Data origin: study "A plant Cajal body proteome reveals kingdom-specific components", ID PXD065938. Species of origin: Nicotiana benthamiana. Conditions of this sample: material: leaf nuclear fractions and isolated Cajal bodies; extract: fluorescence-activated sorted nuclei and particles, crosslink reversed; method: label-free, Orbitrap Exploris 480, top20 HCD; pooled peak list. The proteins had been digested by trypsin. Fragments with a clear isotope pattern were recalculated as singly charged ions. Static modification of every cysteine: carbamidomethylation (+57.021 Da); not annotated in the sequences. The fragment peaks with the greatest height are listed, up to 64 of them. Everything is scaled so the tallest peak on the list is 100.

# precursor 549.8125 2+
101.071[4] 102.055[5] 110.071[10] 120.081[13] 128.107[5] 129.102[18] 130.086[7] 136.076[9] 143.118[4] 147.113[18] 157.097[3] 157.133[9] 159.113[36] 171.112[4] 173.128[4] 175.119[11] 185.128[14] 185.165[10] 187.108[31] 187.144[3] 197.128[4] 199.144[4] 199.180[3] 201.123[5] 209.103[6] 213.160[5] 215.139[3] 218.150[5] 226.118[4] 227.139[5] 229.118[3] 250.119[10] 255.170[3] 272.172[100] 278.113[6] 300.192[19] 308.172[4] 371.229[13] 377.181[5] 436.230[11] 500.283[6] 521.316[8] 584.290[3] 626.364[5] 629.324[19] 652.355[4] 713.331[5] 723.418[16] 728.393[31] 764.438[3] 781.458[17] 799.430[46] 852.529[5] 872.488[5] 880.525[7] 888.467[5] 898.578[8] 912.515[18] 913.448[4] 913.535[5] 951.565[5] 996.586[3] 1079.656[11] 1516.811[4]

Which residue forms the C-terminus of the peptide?
R, that is, arginine.

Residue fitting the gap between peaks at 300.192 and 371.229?
Measured gap 71.037 versus residue mass 71.037: a match to alanine (A).

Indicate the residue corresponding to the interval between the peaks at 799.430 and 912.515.
Here the gap is 113.085, a match for leucine or isoleucine (L/I) with its residue mass of 113.084.

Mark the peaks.
y1 +R = 175.119 | y2 +P = 272.172 | y4 +LD = 500.283 | y5 +E = 629.324 | y6 +V = 728.393 | y7 +A = 799.430 | y8 +I = 912.515 | b2 +SV = 187.108 | b3 +I = 300.192 | b4 +A = 371.229 | a2 = 159.113 | int AV-CO = 143.118 | int IA-CO = 157.133 | int AV = 171.112 | int IA = 185.128 | int VI-CO = 185.165 | int VE-CO = 201.123 | int VI = 213.160 | int VE = 229.118 | E immonium = 102.055

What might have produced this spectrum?
1) SVIAVELDPR | very strong

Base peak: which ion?
The m/z 272.172 peak is y2, meaning the last 2 residues (PR), charge 1+.

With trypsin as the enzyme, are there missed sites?
Missed cleavages: none.

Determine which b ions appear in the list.
b2, b3 and b4.

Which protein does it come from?
rRNA adenine N(6)-methyltransferase (LOC104249810, A0A1U7YZQ7, Nicotiana sylvestris), residues 80 to 89 (other genes whose proteins hold it: 1).